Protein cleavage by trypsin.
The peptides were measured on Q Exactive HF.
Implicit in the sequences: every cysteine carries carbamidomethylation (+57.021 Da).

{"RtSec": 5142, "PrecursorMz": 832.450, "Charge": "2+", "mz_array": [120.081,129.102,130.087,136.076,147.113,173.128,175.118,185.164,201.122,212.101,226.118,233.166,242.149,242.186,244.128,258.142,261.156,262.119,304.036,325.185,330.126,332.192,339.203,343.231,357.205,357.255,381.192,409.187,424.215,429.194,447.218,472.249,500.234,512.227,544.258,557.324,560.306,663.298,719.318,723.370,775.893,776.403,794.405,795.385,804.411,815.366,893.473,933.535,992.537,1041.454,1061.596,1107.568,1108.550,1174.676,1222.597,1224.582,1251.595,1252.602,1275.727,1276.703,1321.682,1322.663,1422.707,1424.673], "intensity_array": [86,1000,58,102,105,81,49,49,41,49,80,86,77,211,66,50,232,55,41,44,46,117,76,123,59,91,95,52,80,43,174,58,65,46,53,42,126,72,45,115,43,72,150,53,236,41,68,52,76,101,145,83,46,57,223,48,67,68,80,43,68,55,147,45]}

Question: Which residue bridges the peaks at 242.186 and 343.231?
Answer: Gap 101.045: threonine (T), residue mass 101.048.

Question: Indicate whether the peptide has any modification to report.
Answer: Yes, the peptide is modified: deamidation on N5.

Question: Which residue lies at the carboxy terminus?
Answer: The residue is lysine (K).

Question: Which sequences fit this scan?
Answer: IKTVN[+0.9840]DVVAYIDANK
How sure: near certain

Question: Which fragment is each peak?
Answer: 147.113: y1; 261.156: y2; 332.192: y3; 447.218: y4; 560.306: y5; 723.370: y6; 794.405: y7; 893.473: y8; 992.537: y9; 1107.568: y10; 1222.597: y11; 1321.682: y12; 1422.707: y13; 775.893: y14^2; 242.186: b2; 343.231: b3; 557.324: b5; 129.102: y1-H2O; 130.087: y1-NH3; 244.128: y2-NH3; 776.403: y7-H2O; 330.126: int(VN[+0.9840]D); 429.194: int(VN[+0.9840]DV); 136.076: imm Y

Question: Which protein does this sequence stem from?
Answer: Acyl carrier protein (acpP, A0ABN0BBZ6), residues 62 to 76.

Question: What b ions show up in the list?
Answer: b2, b3 and b5.

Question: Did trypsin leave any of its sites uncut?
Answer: 1, after K2.

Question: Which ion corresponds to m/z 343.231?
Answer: The signal at m/z 343.231 corresponds to b3, namely the first 3 residues (IKT), charge 1+.